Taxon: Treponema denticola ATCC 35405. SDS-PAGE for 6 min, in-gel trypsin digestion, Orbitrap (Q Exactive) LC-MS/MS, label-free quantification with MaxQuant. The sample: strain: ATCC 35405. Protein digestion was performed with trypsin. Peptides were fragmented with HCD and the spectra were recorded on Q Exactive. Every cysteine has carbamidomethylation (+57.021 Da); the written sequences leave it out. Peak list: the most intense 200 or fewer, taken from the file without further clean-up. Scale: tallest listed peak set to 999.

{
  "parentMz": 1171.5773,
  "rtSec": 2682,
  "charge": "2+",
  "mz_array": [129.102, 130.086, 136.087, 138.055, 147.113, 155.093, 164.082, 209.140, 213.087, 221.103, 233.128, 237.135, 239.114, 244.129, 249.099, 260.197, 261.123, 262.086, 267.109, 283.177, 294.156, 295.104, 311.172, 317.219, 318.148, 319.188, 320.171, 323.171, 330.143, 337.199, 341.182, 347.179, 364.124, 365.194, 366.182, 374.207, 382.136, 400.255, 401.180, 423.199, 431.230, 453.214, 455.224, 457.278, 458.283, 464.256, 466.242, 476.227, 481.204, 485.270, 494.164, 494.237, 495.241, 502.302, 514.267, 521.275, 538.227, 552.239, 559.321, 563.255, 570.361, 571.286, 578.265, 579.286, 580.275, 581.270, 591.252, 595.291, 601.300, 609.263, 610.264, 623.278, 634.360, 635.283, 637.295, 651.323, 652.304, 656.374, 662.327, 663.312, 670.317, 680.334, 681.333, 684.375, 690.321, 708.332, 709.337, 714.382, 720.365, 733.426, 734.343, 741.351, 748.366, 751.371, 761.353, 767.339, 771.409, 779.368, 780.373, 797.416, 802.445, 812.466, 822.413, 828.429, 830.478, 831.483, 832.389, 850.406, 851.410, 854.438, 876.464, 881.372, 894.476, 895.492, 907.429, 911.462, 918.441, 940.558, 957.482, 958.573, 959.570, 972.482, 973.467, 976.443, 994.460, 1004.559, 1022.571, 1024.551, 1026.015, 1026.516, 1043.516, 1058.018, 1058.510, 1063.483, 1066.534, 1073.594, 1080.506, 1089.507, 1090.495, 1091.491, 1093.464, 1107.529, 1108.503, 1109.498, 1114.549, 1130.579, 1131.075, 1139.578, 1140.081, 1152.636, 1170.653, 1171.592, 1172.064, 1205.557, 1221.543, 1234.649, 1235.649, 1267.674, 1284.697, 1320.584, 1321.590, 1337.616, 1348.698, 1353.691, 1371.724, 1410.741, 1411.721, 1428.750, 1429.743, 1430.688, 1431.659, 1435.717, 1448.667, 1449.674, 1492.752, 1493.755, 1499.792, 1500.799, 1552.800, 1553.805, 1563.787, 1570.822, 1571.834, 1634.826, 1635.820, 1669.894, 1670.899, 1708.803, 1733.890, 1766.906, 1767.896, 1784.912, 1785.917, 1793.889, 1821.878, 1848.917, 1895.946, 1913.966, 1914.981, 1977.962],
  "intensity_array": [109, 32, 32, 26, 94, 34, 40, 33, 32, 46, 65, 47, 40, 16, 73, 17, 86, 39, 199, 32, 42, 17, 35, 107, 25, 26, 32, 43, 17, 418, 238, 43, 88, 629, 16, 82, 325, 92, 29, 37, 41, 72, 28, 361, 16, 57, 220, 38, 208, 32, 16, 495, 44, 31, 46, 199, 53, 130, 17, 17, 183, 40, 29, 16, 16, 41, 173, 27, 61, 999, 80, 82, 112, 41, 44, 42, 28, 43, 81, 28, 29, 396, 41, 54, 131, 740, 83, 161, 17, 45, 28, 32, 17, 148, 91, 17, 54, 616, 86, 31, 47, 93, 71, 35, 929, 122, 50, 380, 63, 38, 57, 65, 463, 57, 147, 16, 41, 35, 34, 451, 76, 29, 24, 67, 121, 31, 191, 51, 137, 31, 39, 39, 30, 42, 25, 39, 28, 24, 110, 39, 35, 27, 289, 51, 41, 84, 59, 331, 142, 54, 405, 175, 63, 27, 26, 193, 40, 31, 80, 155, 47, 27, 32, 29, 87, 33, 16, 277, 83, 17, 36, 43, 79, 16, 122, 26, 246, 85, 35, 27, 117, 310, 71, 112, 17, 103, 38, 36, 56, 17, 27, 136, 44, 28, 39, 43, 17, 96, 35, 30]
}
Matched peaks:
147.113  y1 +K
260.197  y2 +L
317.219  y3 +G
464.256  y4 +M(+15.99)
521.275  y5 +G
634.360  y6 +L
797.416  y7 +Y
894.476  y8 +P
1022.571  y9 +K
1234.649  y11 +PD
1348.698  y12 +N
1435.717  y13 +S
1492.752  y14 +G
1563.787  y15 +A
1634.826  y16 +A
1733.890  y17 +V
1848.917  y18 +D
1977.962  y19 +E
1058.018  y20^2+ +H
365.194  b4
494.237  b5 +E
609.263  b6 +D
708.332  b7 +V
779.368  b8 +A
850.406  b9 +A
907.429  b10 +G
994.460  b11 +S
1108.503  b12 +N
1205.557  b13 +P
1320.584  b14 +D
1448.667  b15 +K
1708.803  b17 +PY
1821.878  b18 +L
129.102  y1-H2O
130.086  y1-NH3
400.255  y4-CH4SO
457.278  y5-CH4SO
570.361  y6-CH4SO
733.426  y7-CH4SO
830.478  y8-CH4SO
958.573  y9-CH4SO
1073.594  y10-CH4SO
1170.653  y11-CH4SO
1284.697  y12-CH4SO
1371.724  y13-CH4SO
1428.750  y14-CH4SO
1499.792  y15-CH4SO
1570.822  y16-CH4SO
1669.894  y17-CH4SO
1784.912  y18-CH4SO
1913.966  y19-CH4SO
1026.015  y20-CH4SO^2+
347.179  b4-H2O
476.227  b5-H2O
591.252  b6-H2O
690.321  b7-H2O
761.353  b8-H2O
832.389  b9-H2O
976.443  b11-H2O
1090.495  b12-H2O
1431.659  b15-NH3
337.199  a4
466.242  a5
581.270  a6
680.334  a7
751.371  a8
822.413  a9
1080.506  a12
1793.889  a18
1139.578  precursor-CH4SO^2+
209.140  int VH-CO
213.087  int PD
233.128  int PY-CO
237.135  int VH
239.114  int HE-CO
244.129  int DK
249.099  int HE-H2O
261.123  int PY
262.086  int GM(+15.99)G
267.109  int HE
294.156  int GVH
318.148  int LGM(+15.99)
330.143  int AGSN
341.182  int PDK
364.124  int HED-H2O
374.207  int PYL
382.136  int HED
423.199  int GVHE
431.230  int PYLG
455.224  int NPDK
481.204  int VHED
502.302  int KPYL
578.265  int PYLGM(+15.99)
601.300  int PDKPY
635.283  int PYLGM(+15.99)G
714.382  int PDKPYL
458.283  y5-CH4SO iso1
495.241  b5 iso1
610.264  b6 iso1
681.333  a7 iso1
709.337  b7 iso1
780.373  b8 iso1
831.483  y8-CH4SO iso1
851.410  b9 iso1
959.570  y9-CH4SO iso1
1026.516  y20-CH4SO^2+ iso1
1091.491  b12-H2O iso1
1109.498  b12 iso1
1140.081  precursor-CH4SO^2+ iso1
1235.649  y11 iso1
1321.590  b14 iso1
1429.743  y14-CH4SO iso1
1449.674  b15 iso1
1493.755  y14 iso1
1500.799  y15-CH4SO iso1
1571.834  y16-CH4SO iso1
1635.820  y16 iso1
1670.899  y17-CH4SO iso1
1785.917  y18-CH4SO iso1
1914.981  y19-CH4SO iso1
Proposed sequence: AGVHEDVAAGSNPDKPYLGM(+15.99)GLK, secure
Modifications: oxidation on M20
Precursor error: +1.2 ppm
Bonds covered: 20 of 22
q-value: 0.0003
From protein: Major outer sheath protein (TDE_0405, F7IWF6)
Position in protein: 309-331
Taxon: Treponema denticola
Precursor neutral mass: 2341.140 Da